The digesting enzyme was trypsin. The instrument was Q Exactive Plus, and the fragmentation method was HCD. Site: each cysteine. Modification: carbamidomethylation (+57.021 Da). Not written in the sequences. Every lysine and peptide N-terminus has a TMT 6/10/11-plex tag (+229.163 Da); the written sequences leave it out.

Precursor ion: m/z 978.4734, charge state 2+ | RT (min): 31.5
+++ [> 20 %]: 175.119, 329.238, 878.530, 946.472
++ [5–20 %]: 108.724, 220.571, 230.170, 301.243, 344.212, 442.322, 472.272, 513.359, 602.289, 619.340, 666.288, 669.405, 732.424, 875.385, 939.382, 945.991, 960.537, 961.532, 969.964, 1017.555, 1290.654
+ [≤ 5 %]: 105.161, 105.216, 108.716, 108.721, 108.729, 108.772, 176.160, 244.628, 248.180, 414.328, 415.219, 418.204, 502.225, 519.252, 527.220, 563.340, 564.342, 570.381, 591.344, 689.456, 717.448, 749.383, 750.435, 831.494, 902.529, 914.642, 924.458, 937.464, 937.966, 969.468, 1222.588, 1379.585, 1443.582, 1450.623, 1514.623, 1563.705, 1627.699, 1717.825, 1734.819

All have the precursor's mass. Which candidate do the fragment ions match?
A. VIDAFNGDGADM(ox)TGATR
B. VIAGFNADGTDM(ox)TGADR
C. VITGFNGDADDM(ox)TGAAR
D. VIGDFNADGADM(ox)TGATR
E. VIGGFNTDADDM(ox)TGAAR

Answer: B
The b and y ions that match come to 5 for A, 17 for B, 5 for C, 5 for D and 5 for E.

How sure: 0.99
Marked peaks:
175.119 → y1
418.204 → y4
519.252 → y5
666.288 → y6
939.382 → y9
1443.582 → y14
1514.623 → y15
1627.699 → y16
329.238 → b1
442.322 → b2
513.359 → b3
570.381 → b4
717.448 → b5
831.494 → b6
902.529 → b7
1017.555 → b8
1290.654 → b11
502.225 → y5-NH3
602.289 → y6-CH4SO
875.385 → y9-CH4SO
1379.585 → y14-CH4SO
1450.623 → y15-CH4SO
1563.705 → y16-CH4SO
1717.825 → b16-CH4SO
301.243 → a1
414.328 → a2
689.456 → a5
946.472 → precursor-CH4SO++
969.468 → precursor-H2O++
969.964 → precursor-NH3++
230.170 → whole tag